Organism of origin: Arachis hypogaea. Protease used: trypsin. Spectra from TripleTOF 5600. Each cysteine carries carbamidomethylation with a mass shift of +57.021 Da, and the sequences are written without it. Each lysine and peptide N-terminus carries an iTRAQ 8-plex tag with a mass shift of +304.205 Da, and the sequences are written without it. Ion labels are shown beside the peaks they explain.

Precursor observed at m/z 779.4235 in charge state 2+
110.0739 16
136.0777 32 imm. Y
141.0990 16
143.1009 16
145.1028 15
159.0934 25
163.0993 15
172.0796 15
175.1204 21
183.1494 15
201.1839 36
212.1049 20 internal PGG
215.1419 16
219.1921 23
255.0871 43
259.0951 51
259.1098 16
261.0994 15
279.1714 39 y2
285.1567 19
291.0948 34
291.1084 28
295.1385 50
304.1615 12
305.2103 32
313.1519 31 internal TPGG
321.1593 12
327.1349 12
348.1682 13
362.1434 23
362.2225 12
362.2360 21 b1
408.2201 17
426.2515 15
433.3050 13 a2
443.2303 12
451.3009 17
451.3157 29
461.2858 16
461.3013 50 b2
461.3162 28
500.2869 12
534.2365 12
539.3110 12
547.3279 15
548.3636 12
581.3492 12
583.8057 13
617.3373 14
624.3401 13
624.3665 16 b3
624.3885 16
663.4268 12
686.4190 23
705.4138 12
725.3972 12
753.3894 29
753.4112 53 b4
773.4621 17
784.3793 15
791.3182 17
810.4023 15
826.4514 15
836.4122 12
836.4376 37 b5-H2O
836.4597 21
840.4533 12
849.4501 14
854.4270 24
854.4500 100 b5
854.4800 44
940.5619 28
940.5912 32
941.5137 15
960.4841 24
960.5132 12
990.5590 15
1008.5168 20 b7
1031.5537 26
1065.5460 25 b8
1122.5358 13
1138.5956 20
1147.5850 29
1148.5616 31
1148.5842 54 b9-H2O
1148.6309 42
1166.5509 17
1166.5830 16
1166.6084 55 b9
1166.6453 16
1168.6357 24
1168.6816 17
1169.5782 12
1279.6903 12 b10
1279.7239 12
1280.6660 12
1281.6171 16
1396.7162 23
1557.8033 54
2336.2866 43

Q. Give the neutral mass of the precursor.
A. 1556.832 Da = 2 × (m/z − 1.00728).

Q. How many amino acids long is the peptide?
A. 12 residues.

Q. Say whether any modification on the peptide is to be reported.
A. None.

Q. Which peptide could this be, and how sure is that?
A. GVYETPGGTILF
Conf.: 99%
Other candidates: none

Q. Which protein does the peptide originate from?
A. argininosuccinate synthase (Ahy_B04g071220, A0A444ZK96), residues 357 to 368; it is shared, with other genes numbering 1.

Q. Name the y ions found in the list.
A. y2.

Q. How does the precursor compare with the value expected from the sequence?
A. The theoretical m/z is 779.4269, which gives an error of -4.4 ppm.